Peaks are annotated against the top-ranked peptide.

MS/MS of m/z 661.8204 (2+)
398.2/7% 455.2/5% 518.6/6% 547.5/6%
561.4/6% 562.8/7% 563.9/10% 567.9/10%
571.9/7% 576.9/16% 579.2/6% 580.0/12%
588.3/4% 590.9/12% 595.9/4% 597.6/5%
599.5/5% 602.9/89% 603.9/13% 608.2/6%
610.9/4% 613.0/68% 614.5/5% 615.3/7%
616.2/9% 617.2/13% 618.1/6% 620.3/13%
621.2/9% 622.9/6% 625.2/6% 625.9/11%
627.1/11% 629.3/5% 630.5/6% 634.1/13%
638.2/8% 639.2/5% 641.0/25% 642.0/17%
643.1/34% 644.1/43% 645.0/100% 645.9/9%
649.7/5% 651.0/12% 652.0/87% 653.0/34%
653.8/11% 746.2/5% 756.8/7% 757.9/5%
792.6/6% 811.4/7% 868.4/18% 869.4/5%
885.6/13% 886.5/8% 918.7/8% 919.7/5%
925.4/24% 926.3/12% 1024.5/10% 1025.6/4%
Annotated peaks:
y9	925.4
y8	868.4
y11++	576.9
y9 13C	926.3
y10	1024.5
b4	398.2
y7	811.4
b5	455.2
y8 13C	869.4
y10 13C	1025.6
ID: GLQVGGFSEDASR
How sure: good
Molecular formula: C55H87N17O21
Calculated monoisotopic mass: 1321.6262 Da
Intensity explained: 11%
Neutral mass: 1321.626 Da

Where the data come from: Proteins were subjected to digestion with trypsin. Fragmentation was done with CID. Low-resolution MS/MS; allow 0.5 m/z on fragment masses.